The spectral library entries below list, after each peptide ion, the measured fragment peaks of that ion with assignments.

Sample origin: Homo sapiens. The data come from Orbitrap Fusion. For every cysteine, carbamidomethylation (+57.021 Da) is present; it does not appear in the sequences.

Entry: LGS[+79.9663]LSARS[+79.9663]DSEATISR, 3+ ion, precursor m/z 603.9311
136.060 ... 48
143.116 ... 10 a2
152.055 ... 34
171.110 ... 17 b2
173.492 ... 43
175.117 ... 8 y1
216.085 ... 20
240.131 ... 28 b3-H3PO4
262.147 ... 14 y2
325.217 ... 16
338.108 ... 9 b3
353.215 ... 8 b4-H3PO4
375.230 ... 18 y3
476.274 ... 32 y4
477.284 ... 9 y4 iso1
508.897 ... 7
538.602 ... 14
538.944 ... 8
547.310 ... 38 y5
552.270 ... 10 y10-H3PO4²⁺
571.263 ... 9 parent-H3PO4³⁺
587.787 ... 10 y11-H3PO4²⁺
631.299 ... 42 y12-H3PO4²⁺
636.777 ... 13 y11²⁺
671.279 ... 14 y12-H2O²⁺
676.355 ... 16 y6
680.287 ... 50 y12²⁺
687.839 ... 16 y13-H3PO4²⁺
722.351 ... 29
727.355 ... 8
736.833 ... 13 y13²⁺
741.859 ... 8
742.349 ... 10
750.860 ... 100
759.871 ... 13
762.332 ... 8
763.375 ... 20 y7
771.336 ... 27 y14-H3PO4²⁺
790.842 ... 20
799.848 ... 94 y15-H3PO4²⁺
Estimated probability: 90%
Alternatives: LGS[+79.9663]LSARSDS[+79.9663]EATISR (5%)

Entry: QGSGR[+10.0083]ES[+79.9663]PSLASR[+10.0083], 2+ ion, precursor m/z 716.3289
136.062 ... 9
137.117 ... 4
152.057 ... 20
185.128 ... 11 y1
254.138 ... 3
272.162 ... 4 y2
312.052 ... 3
343.199 ... 8 y3
456.286 ... 3 y4
597.303 ... 2 a6
614.982 ... 3
617.318 ... 3
622.362 ... 3 y6-H2O
625.300 ... 3 b6
626.825 ... 3
636.331 ... 3
639.370 ... 3
640.372 ... 40 y6
640.823 ... 3
643.832 ... 3
647.644 ... 3
649.330 ... 13
649.829 ... 17
652.840 ... 4
657.839 ... 9
658.339 ... 53
658.837 ... 90
666.844 ... 19
667.347 ... 100 parent-H3PO4²⁺
675.847 ... 7
676.348 ... 29
677.298 ... 14
694.323 ... 16 b7-H3PO4
698.321 ... 5
698.819 ... 10
706.825 ... 4
707.329 ... 23 parent-H2O²⁺
707.825 ... 59 parent-NH3²⁺
709.394 ... 4 y7-H3PO4
838.442 ... 4 y8-H3PO4
Estimated probability: 99%

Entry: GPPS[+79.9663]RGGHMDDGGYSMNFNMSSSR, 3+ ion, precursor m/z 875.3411
127.085 ... 34 a2
129.101 ... 15
136.075 ... 21 immonium Y
137.115 ... 15
155.080 ... 18 b2
175.118 ... 13 y1
349.182 ... 16 y3
350.684 ... 17
364.682 ... 26 b8-H3PO4²⁺
392.203 ... 19
414.212 ... 17
430.201 ... 21 b9-H3PO4²⁺
436.213 ... 36 y4
487.715 ... 35 b10-H3PO4²⁺
545.229 ... 35 b11-H3PO4²⁺
567.254 ... 30 y5
573.740 ... 30 b12-H3PO4²⁺
593.247 ... 13
602.251 ... 72 b13-H3PO4²⁺
669.786 ... 49
681.297 ... 59 y6
683.782 ... 45 b14-H3PO4²⁺
718.293 ... 37
727.298 ... 44 b15-H3PO4²⁺
728.349 ... 29
828.366 ... 61 y7
837.009 ... 25
842.686 ... 37 parent-H3PO4³⁺
849.842 ... 20 b17-H3PO4²⁺
923.386 ... 14
925.387 ... 13 y8-NH3
935.380 ... 13
942.408 ... 100 y8
1073.449 ... 60 y9
1143.456 ... 17 y10-NH3
1160.480 ... 99 y10
1186.482 ... 43 y22-H3PO4²⁺
1323.550 ... 18 y11
1380.562 ... 14 y12
1437.588 ... 26 y13
Estimated probability: 99%